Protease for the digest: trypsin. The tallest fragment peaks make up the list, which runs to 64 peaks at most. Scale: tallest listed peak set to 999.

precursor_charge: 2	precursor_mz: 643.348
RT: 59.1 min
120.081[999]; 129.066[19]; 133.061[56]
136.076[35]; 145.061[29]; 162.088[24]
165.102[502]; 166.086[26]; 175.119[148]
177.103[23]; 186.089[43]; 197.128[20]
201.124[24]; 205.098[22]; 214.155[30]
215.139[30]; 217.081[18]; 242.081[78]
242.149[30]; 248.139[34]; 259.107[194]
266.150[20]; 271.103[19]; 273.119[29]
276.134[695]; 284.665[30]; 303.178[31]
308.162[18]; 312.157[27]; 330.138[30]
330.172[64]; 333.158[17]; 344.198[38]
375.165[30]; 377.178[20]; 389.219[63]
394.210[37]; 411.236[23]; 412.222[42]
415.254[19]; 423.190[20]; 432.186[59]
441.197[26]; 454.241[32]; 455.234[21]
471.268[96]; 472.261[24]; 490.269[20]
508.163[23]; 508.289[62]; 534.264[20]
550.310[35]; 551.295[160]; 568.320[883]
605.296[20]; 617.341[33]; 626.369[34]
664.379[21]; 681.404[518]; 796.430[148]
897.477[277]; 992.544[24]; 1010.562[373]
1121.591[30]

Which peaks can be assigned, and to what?
175.12 y1 +R, 303.18 y2 +Q, 471.27 y4 +PA, 568.32 y5 +P, 284.67 y5++, 681.40 y6 +I, 796.43 y7 +D, 897.48 y8 +T, 1010.56 y9 +L, 276.13 b2 +FQ, 389.22 b3 +L, 490.27 b4 +T, 605.30 b5 +D, 454.24 y4-NH3, 551.30 y5-NH3, 664.38 y6-NH3, 992.54 y9-H2O, 1121.59 y10-NH3, 259.11 b2-NH3, 248.14 a2, 197.13 internal-LT-H2O, 214.16 internal-QL-CO, 215.14 internal-LT, 217.08 internal-TD, 242.15 internal-QL, 266.15 internal-PPA, 394.21 internal-PPAQ, 120.08 imm(F)

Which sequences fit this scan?
1. FQLTDIPPAQR, 99%

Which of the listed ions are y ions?
y1, y2, y4, y5, y6, y7, y8 and y9.

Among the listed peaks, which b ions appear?
b2, b3, b4 and b5.